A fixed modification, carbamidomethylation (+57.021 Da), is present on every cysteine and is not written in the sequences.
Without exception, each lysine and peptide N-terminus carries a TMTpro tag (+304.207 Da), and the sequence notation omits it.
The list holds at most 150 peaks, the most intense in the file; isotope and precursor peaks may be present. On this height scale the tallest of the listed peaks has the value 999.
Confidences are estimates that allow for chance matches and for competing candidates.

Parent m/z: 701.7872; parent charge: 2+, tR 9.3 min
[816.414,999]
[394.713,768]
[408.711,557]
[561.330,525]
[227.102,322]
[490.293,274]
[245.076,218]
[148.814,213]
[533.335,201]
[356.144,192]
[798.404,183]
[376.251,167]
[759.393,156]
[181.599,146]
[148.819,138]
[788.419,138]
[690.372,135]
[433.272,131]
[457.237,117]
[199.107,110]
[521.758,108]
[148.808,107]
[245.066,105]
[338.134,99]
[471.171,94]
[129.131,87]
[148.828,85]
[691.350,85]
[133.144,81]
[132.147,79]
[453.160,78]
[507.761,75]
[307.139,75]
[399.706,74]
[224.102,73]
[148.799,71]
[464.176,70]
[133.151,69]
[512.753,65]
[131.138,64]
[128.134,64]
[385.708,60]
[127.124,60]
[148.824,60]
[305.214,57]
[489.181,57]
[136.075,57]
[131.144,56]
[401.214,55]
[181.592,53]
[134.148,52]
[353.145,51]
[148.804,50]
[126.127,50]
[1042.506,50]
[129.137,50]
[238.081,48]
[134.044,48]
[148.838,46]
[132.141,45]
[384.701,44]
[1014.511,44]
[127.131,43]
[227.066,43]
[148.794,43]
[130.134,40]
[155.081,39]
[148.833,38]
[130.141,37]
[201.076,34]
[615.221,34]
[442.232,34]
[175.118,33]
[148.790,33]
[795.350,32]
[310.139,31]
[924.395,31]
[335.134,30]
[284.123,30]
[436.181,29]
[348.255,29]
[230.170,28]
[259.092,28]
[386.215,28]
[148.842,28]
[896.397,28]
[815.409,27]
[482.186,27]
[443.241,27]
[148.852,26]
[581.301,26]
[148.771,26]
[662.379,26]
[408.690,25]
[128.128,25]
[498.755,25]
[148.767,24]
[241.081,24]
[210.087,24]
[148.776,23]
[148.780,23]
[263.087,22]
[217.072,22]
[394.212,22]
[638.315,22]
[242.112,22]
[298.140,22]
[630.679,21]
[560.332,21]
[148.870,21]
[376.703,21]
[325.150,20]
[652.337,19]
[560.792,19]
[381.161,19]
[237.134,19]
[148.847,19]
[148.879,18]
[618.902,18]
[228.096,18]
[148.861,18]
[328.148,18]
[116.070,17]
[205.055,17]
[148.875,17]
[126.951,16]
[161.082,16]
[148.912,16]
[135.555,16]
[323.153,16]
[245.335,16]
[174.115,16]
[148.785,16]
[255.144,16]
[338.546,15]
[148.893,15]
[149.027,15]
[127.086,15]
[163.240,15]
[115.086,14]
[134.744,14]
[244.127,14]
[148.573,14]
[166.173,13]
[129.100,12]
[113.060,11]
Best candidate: AGGAES[Phospho]GPEED 0.99
Mods: phosphorylation on S6; Molecular formula: C47[13C]7H85N12[15N]2O27P; Theoretical neutral mass: 1401.5622 Da; Explained intensity: 42%; Cleavages seen: 7 of 10; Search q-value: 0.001; Protein match: Synaptopodin 2-like protein (Synpo2l, Q8BWB1); Location: 662-672; Taxon: Mus musculus; Precursor neutral mass: 1401.560 Da; Cleavage: one end was not made by the enzyme; Stretches of unproven order: S6-G7, P8-E9, E10-D11
Peak assignments:
- y2, 263.09
- y4, 489.18
- b1, 376.25
- b2, 433.27
- b3, 490.29
- b4, 561.33
- b5, 690.37
- y2-H2O, 245.08
- y4-H2O, 471.17
- y6-H3PO4, 615.22
- b6-H3PO4, 759.39
- b7-H3PO4, 816.41
- b9-H3PO4, 1042.51
- a1, 348.26
- a4, 533.34
- a5, 662.38
- internal GPE, 284.12
- internal PEE-H2O, 338.13
- internal PEE, 356.14
- intact tag, 305.21
- tag reporter, 126.13
- tag reporter, 127.12
- tag reporter, 127.13
- tag reporter, 128.13
- tag reporter, 128.13
- tag reporter, 129.13
- tag reporter, 129.14
- tag reporter, 130.13
- tag reporter, 130.14
- tag reporter, 131.14
- tag reporter, 131.14
- tag reporter, 132.14
- tag reporter, 132.15
- tag reporter, 133.14
- tag reporter, 133.15
- tag reporter, 134.15

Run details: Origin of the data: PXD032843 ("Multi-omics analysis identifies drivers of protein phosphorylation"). The sample was prepared from Mus musculus. Recorded for this sample: strain: Collaborative Cross strains (mixed in multiplex); material: heart; treatment: fasted 6 hours; extract: Fe-NTA phosphopeptide enrichment; multiplexed samples: male and female mice of 58 Collaborative Cross strains plus pooled reference. Proteins were proteolysed with trypsin. Dissociation method: HCD.